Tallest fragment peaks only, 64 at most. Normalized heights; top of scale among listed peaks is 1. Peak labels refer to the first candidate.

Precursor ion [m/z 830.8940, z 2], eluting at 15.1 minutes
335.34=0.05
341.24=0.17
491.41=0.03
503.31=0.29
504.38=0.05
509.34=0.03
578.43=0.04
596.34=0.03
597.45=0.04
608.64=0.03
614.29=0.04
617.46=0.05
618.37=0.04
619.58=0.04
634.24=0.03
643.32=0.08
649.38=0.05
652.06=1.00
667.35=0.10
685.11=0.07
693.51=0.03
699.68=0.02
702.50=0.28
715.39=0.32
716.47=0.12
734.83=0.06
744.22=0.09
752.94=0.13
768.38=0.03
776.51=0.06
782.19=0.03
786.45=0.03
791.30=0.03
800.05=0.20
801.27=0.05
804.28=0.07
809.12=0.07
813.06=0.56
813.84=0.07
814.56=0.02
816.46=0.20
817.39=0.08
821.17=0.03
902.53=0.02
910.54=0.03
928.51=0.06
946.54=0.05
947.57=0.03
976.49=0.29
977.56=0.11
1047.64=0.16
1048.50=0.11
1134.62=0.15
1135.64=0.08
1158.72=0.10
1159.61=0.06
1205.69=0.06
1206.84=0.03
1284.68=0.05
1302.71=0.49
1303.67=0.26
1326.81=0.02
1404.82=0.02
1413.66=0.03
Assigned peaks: y3 +STK at 335.34, y5 +PA at 503.31, y7 +PD at 715.39, y8 +T at 816.46, y9 +C(cam) at 976.49, y10 +A at 1047.64, y11 +S at 1134.62, y12 +A at 1205.69, y13 +P at 1302.71, y13++ at 652.06, y14++ +T at 702.50, y15++ +T at 752.94, b7 at 614.29, b10 +AC(cam)T at 946.54, b12 +PD at 1158.72, b14 +PA at 1326.81, b15 +S at 1413.66, y13-H2O at 1284.68, b4-H2O at 341.24, b6-H2O at 509.34, b7-H2O at 596.34, b8-H2O at 667.35, b10-H2O at 928.51, y5 iso1 at 504.38, y7 iso1 at 716.47, b10 iso1 at 947.57, y9 iso1 at 977.56, y10 iso1 at 1048.50, y11 iso1 at 1135.64, b12 iso1 at 1159.61, y12 iso1 at 1206.84, y13 iso1 at 1303.67
Best match: GVTTPASAC(cam)TPDPASTK - near certain
PTMs: carbamidomethylation on C9 | Monoisotopic mass: 1659.7774 Da | Share of listed intensity explained: 70% | Bond coverage: 12 of 16 | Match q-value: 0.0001 | From protein: RNA-editing complex protein MP81 (25N14.30, Q586L9) | Residues: 665-681 | Precursor neutral mass: 1659.773 Da | Stretches of unproven order: G1-V2, P11-D12, P13-A14, T16-K17

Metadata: The sample analysed here came from Trypanosoma brucei brucei TREU927. Recorded for this sample: strain: TREU927; material: affinity-purified mitoribosomal small subunit assembly intermediate. The proteins underwent trypsin digestion. Instrument of acquisition: LTQ Orbitrap Elite. The fragment scans are low resolution (about ±0.5 m/z).